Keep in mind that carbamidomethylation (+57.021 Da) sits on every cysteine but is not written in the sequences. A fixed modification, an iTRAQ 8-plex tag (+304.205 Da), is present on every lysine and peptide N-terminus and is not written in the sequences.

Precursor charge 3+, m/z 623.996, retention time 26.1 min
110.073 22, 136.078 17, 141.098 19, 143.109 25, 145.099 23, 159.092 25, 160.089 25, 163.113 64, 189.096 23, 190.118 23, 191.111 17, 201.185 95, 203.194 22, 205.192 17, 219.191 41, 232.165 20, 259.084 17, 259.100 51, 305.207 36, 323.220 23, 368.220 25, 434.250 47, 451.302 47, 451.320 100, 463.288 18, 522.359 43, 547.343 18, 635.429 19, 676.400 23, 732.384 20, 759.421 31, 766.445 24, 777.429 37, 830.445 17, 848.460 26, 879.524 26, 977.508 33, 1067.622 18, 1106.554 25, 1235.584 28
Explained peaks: [(451.320, "y1"), (522.359, "y2"), (635.429, "y3"), (434.250, "b1"), (547.343, "b2"), (676.400, "b3"), (777.429, "b4"), (848.460, "b5"), (977.508, "b6"), (1106.554, "b7"), (1235.584, "b8"), (759.421, "b4-H2O"), (830.445, "b5-H2O"), (305.207, "tag ion")]
Top hit: ELETAEEEIAK, confident, 99%
Modified residues: only the fixed ones | Intensity explained: 39% | Backbone bonds with an ion: 10 of 10 | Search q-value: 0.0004 | Taxon: Arachis hypogaea | Measured neutral mass: 1868.966 Da | Order not fixed by the main ion series: none

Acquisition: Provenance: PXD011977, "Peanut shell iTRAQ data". The sample was prepared from Arachis hypogaea. Conditions of this sample: run type: fraction series; material: shell; extract: high-pH reversed-phase peptide fraction; itraq channels: mixed treatment conditions. Digestion enzyme: trypsin. Mass spectrometer used: TripleTOF 5600.